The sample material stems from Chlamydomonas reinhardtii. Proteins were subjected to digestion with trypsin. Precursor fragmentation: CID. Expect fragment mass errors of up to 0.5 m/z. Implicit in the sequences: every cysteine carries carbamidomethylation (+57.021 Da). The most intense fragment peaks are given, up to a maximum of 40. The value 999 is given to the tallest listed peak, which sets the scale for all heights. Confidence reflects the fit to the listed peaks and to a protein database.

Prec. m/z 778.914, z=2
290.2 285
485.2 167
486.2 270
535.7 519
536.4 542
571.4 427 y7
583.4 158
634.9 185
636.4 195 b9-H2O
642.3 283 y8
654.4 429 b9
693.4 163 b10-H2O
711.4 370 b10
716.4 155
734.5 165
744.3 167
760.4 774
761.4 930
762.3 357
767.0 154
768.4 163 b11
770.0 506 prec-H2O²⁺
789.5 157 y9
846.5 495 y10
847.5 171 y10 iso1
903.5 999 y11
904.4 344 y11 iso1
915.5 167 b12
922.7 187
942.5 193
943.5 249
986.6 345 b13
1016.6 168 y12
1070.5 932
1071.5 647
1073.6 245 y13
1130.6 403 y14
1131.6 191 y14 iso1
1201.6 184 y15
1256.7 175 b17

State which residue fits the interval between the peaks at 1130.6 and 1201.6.
A residue mass of 71.0, that of alanine (A), matches the observed gap of 71.0.

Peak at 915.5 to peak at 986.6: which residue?
Observed 71.1, residue mass 71.0, matched to alanine (A).

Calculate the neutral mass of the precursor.
(m/z − 1.00728) × 2 = 1555.813 Da.

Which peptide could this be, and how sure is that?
{"AAAAAAGGLGGFAGAAAGPK": "secure, 99%"}

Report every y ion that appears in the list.
y7, y8, y9, y10, y11, y12, y13, y14 and y15.

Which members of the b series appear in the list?
b9, b10, b11, b12, b13 and b17.

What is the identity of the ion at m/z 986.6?
m/z 986.6 is assigned as b13, that is, the first 13 residues (AAAAAAGGLGGFA), charge 1+.